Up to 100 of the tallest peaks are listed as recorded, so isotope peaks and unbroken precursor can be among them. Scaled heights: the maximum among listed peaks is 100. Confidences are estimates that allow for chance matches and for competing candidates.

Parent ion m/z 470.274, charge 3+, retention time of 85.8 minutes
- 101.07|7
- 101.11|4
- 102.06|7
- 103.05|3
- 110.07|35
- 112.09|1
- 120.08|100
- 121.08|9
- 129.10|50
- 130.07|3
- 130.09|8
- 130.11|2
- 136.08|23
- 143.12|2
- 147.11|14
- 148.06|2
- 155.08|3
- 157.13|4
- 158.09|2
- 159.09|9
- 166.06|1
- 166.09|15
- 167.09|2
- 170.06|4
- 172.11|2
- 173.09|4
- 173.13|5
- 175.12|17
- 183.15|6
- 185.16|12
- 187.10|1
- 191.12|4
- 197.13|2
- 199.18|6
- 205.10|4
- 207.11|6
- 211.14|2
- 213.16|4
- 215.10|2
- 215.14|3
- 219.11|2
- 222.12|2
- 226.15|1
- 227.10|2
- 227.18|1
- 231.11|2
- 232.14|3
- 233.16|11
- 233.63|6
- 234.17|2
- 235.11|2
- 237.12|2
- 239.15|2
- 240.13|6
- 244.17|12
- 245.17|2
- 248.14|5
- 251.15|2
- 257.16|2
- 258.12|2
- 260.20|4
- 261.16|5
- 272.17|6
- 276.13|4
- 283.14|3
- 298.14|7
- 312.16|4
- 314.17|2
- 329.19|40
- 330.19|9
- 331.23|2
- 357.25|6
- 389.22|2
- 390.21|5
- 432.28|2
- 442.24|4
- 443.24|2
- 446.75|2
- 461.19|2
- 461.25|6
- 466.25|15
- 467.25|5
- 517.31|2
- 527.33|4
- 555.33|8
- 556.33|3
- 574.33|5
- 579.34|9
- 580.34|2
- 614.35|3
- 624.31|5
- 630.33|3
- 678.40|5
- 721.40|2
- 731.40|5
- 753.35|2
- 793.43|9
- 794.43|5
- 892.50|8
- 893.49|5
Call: KQFIVDVLHPGR
Confidence: 0.99
Could also be: none close
Mods: none
Elemental formula: C65H105N19O16
Share of listed intensity explained: 54%
Bond coverage: 9 of 11
Precursor neutral mass: 1407.800 Da
Order not fixed by the main ion series: K1-Q2, F3-I4
Labelled peaks: Imm-Q 101.07; a1 101.11; Imm-H 110.07; Imm-R-NH3 112.09; b2-H2O^2 120.08; internal PG 155.08; y1-NH3 158.09; y1 175.12; internal IV-CO 185.16; internal IV 213.16; internal VD 215.10; y2 232.14; internal FI-CO 233.16; y4^2 233.63; internal FI-CO M+1 234.17; b2-H2O 239.15; b2-NH3 240.13; internal QF-CO 248.14; internal LH 251.15; b2 257.16; internal FI 261.16; internal QF 276.13; y3-NH3 312.16; internal VDV 314.17; y3 329.19; y3 M+1 330.19; internal QFI 389.22; y8^2 446.75; y4 466.25; y4 M+1 467.25; b4 517.31; y5 579.34; y5 M+1 580.34; y6 678.40; b6 731.40; y7 793.43; y7 M+1 794.43; y8 892.50; y8 M+1 893.49

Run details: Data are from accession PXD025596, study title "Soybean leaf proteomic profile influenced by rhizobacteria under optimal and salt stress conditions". Sample source (organism): Glycine max. Soybean seeds were inoculated with the rhizobacteria Rhizobium sp. SL42, Hydrogenophaga sp. SL48, or both, with or without Bradyrhizobium japonicum, and grown under optimal or 150 mM NaCl conditions. Leaf proteomes were compared between inoculated and control plants to study growth promotion and salt stress responses. Sample details: material: leaf; setting: growth chamber, vermiculite; time: 28 days after planting. The sample was digested using trypsin. MS instrument: Q Exactive HF.